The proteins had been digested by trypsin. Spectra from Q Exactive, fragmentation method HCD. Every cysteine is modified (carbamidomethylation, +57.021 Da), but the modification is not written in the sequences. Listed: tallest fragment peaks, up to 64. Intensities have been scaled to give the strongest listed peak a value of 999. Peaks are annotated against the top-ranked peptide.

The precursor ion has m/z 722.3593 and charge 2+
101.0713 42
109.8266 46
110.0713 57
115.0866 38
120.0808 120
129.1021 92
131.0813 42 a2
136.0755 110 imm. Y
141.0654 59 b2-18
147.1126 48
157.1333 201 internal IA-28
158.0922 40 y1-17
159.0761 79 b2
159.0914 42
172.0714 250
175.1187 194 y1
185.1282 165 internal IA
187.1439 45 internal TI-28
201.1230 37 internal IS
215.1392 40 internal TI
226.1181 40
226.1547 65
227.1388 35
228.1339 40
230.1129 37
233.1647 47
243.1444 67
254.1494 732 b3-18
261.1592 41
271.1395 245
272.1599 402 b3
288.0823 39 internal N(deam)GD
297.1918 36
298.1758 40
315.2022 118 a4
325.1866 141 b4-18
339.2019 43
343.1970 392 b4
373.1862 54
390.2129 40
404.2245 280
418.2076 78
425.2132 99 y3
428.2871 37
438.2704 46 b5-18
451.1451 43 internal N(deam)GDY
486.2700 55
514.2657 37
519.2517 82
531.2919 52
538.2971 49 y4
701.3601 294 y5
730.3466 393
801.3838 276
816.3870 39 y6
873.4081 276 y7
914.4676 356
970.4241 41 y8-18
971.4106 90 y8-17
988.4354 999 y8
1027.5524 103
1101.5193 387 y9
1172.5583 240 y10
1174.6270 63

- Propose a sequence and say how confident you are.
  - GTIAIN(deam)GDYISYR | 99%

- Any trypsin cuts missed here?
  None were missed.

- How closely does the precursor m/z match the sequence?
  -0.1 ppm, based on a calculated m/z of 722.3594.

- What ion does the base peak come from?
  m/z 988.4354 = y8; the last 8 residues (NGDYISYR), charge 1+.

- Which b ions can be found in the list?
  b2, b3 and b4.